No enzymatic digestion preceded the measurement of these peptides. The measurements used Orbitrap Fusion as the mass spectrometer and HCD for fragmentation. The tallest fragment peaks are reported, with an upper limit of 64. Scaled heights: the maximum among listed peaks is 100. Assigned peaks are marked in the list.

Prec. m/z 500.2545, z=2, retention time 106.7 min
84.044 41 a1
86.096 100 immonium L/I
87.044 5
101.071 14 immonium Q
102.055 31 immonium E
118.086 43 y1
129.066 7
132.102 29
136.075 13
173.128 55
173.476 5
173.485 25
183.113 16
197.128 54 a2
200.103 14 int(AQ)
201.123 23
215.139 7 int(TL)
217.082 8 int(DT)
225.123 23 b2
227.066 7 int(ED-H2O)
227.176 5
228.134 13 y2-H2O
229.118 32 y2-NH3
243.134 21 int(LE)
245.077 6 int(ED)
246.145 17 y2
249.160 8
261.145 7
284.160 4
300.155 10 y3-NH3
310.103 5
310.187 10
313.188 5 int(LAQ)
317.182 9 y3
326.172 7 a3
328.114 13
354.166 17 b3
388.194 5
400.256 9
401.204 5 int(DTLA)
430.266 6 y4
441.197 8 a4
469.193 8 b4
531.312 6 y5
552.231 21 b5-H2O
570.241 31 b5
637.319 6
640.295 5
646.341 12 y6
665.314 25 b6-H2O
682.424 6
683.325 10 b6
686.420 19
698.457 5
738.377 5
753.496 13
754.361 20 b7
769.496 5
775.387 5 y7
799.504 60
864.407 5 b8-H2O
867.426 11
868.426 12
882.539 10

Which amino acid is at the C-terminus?
V (valine).

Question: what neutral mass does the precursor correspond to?
998.494 Da; that is (m/z − 1.00728) times 2.

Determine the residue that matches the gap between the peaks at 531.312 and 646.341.
The step is 115.029; aspartate (D) has residue mass 115.027 and matches it.

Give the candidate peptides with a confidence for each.
(pyro)-QLEDTLAQV (near certain)

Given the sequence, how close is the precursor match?
Calculation gives m/z 500.2533, hence an error of +2.4 ppm.

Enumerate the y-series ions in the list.
y1, y2, y3, y4, y5, y6 and y7.

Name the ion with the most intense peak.
For m/z 86.096, the assignment is immonium L/I: the immonium ion of leucine or isoleucine.

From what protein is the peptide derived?
E3 ubiquitin-protein ligase BRE1A (RNF20, Q5VTR2), residues 440 to 448; number of other genes with the same peptide: 1.